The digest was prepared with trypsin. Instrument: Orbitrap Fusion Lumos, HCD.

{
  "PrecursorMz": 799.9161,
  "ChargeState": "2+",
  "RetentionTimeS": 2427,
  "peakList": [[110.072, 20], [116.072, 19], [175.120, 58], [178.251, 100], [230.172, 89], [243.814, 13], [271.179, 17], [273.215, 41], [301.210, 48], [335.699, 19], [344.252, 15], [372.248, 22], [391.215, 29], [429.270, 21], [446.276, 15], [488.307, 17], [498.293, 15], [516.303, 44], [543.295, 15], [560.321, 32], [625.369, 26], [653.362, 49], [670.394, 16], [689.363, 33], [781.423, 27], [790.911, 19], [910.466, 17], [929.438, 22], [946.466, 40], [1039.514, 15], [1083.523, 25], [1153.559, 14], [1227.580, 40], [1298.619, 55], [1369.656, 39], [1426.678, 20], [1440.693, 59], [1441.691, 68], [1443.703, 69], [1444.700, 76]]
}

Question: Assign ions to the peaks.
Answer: 175.120 y1 +R, 446.276 y4 +GTL, 560.321 y5 +N, 689.363 y6 +E, 946.466 y8 +QE, 1083.523 y9 +H, 1227.580 y11 +GS, 1298.619 y12 +A, 301.210 b1 +[+229.1629]-A, 372.248 b2 +A, 429.270 b3 +G, 516.303 b4 +S, 653.362 b5 +H, 781.423 b6 +Q, 391.215 b6^2, 910.466 b7 +E, 1039.514 b8 +E, 1153.559 b9 +N, 271.179 y2-NH3, 543.295 y5-NH3, 929.438 y8-NH3, 498.293 b4-H2O, 273.215 a1, 344.252 a2, 488.307 a4, 625.369 a5, 790.911 precursor-H2O^2, 110.072 Imm-H, 230.172 tag ion

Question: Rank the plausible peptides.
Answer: [+229.1629]-AAGSHQEENGTLR
Reliability: 0.99

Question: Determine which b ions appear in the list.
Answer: b1, b2, b3, b4, b5, b6, b7, b8 and b9.